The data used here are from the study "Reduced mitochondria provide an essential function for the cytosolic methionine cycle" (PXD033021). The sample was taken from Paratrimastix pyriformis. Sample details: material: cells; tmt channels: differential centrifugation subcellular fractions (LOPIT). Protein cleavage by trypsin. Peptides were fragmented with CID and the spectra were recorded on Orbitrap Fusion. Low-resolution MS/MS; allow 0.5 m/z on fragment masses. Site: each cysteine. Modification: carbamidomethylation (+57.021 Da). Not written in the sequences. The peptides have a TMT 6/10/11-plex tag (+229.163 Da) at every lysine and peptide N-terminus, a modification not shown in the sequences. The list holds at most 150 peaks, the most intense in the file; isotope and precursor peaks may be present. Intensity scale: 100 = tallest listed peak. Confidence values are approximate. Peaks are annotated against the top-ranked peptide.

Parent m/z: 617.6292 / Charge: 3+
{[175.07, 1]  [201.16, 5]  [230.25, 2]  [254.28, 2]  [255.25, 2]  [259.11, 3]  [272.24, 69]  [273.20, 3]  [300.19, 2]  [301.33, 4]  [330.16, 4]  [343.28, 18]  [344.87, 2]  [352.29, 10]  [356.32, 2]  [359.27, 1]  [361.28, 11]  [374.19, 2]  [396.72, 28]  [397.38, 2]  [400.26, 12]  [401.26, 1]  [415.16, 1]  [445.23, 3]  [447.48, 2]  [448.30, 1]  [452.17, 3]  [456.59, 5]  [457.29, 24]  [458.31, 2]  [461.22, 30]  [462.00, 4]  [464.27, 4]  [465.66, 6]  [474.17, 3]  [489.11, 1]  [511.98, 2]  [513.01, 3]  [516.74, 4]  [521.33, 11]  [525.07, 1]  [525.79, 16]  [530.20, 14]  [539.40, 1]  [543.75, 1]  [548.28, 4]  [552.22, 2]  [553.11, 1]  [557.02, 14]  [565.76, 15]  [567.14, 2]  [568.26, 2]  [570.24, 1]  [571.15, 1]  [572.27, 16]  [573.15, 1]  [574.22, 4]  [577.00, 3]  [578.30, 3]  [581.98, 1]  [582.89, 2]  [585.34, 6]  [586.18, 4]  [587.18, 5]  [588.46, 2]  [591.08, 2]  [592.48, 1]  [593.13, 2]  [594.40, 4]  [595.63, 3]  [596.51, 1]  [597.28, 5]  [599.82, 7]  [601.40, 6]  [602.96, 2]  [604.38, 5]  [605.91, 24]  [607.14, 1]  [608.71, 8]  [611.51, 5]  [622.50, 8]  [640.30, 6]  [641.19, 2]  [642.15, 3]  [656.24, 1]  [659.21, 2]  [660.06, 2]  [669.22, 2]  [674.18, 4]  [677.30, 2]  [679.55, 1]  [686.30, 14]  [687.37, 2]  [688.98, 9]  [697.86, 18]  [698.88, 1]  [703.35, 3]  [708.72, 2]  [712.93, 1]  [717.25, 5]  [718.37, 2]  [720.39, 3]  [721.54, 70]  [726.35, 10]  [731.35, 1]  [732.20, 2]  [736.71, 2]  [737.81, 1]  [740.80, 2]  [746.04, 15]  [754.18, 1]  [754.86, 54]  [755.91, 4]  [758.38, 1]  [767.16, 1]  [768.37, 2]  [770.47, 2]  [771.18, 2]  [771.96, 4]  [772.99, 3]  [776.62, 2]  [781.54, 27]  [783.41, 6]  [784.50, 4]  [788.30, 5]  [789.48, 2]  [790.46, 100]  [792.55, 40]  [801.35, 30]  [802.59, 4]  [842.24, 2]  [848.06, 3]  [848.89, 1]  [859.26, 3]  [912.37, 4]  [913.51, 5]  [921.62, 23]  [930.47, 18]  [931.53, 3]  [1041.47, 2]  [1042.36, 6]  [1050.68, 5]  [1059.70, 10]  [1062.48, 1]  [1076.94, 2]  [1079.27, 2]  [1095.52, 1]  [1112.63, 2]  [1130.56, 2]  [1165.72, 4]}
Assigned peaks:
272.24 y2
301.33 b1
343.28 y3
361.28 b5(2+)
400.26 y4
401.26 y4+i
457.29 y5
458.31 y5+i
461.22 b7(2+)
464.27 b2
521.33 b3
525.79 b8(2+)
530.20 y10(2+)
557.02 y11-18(2+)
565.76 y11(2+)
572.27 y6
573.15 y6+i
604.38 b4-18
622.50 b4
686.30 y7
687.37 y7+i
688.98 b11-18(2+)
697.86 b11(2+)
721.54 b5
726.35 b12(2+)
746.04 b13-18(2+)
754.86 b13(2+)
781.54 b14-18(2+)
783.41 y8-18
790.46 b14(2+)
792.55 b6
801.35 y8
921.62 b7
930.47 y9
931.53 y9+i
1050.68 b8
1130.56 y11
1165.72 b9
ID: AYGTVAEEDNDGGAPR, firm
Modified residues: only the fixed ones | Share of listed intensity explained: 67% | Bond coverage: 14 of 15 | Protein: YgeY family selenium metabolism-linked hydrolase (PAPYR_7431, A0ABQ8UGZ3) | Protein positions: 197-212 | Protein's organism: Paratrimastix pyriformis | Residues the ladder does not order: P15-R16